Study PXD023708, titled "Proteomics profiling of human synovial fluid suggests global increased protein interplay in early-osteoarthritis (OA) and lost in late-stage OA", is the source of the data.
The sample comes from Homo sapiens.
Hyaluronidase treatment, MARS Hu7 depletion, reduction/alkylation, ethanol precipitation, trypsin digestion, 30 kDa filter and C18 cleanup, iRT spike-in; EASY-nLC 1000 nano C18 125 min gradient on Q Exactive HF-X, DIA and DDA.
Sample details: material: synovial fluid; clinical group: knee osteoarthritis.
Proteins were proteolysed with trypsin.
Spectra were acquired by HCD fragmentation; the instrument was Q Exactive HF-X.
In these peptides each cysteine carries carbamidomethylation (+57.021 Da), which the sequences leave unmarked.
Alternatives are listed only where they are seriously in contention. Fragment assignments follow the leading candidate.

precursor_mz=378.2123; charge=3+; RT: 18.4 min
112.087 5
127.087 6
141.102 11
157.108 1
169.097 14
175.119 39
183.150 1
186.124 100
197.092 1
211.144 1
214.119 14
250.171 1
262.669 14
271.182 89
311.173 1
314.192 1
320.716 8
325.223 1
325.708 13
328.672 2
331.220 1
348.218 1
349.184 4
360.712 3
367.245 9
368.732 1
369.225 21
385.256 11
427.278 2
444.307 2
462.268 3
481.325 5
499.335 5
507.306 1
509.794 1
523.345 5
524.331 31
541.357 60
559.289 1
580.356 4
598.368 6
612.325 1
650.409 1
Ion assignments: y_1 +R (175.119); y_3 +SS (349.184); y_4 +L (462.268); y_9(2+) (509.794); y_1-H2O (157.108); immonium R-NH3 (112.087)
Best match: NFRPGVLSSR (confidence 50%); other (confidence 50%)